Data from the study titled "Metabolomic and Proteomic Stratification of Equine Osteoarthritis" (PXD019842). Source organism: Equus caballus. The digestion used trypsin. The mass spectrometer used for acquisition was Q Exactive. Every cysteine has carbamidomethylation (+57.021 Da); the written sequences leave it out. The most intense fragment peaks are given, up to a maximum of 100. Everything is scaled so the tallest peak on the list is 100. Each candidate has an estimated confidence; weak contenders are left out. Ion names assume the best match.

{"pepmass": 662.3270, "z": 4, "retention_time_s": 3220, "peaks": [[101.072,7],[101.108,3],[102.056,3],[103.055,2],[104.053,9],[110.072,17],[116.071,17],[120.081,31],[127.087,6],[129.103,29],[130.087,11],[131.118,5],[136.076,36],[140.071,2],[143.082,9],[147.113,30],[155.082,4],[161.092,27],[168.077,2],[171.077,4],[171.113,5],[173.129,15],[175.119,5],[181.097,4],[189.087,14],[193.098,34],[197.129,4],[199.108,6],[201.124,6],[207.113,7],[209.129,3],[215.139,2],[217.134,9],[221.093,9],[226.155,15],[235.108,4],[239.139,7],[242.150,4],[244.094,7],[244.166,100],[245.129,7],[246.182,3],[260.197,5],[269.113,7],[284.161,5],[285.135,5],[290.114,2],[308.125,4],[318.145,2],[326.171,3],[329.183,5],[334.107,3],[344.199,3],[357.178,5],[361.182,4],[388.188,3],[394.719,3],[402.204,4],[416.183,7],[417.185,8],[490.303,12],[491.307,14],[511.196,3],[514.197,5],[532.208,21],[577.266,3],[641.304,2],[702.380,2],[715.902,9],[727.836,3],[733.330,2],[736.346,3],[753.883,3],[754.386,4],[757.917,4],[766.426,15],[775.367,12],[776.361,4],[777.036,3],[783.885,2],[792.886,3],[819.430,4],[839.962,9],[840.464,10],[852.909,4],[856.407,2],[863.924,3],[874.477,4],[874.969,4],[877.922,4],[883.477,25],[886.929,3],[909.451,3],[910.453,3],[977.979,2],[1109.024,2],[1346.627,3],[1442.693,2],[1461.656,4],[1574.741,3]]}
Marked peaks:
| m/z | ion |
|---|---|
| 147.11 | y1 +K |
| 244.17 | y2 +P |
| 577.27 | y5 +MSD |
| 775.37 | y7 +PT |
| 388.19 | y7++ |
| 852.91 | y15++ |
| 909.45 | y16++ +L |
| 977.98 | y17++ +H |
| 1109.02 | y19++ +DF |
| 189.09 | b2 +TS |
| 736.35 | b12++ |
| 886.93 | b15++ +TVT |
| 129.10 | y1-H2O |
| 130.09 | y1-NH3 |
| 226.16 | y2-H2O |
| 171.08 | b2-H2O |
| 284.16 | b3-H2O |
| 727.84 | b12-NH3++ |
| 877.92 | b15-H2O++ |
| 161.09 | a2 |
| 329.18 | int(SLQ) |
| 334.11 | int(MSD) |
| 357.18 | int(LQD) |
| 532.21 | int(PTMSD) |
| 101.07 | immonium Q |
| 101.11 | immonium K |
| 102.06 | immonium E |
| 104.05 | immonium M |
| 110.07 | immonium H |
| 120.08 | immonium F |
Peptide: TSLQDFHLDEERTVTVPTMSDPK
Conf.: almost certain
Could also be: none found
Molecular formula: C113H180N30O41S | Theoretical neutral mass: 2645.2643 Da | Mass error: +5.5 ppm | Matched intensity: 46% | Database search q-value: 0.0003 | Measured neutral mass: 2645.279 Da | Order not fixed by the main ion series: T1-S2, L3-Q4, D5-F6, D9-R12, T13-T15, P17-T18, M19-D21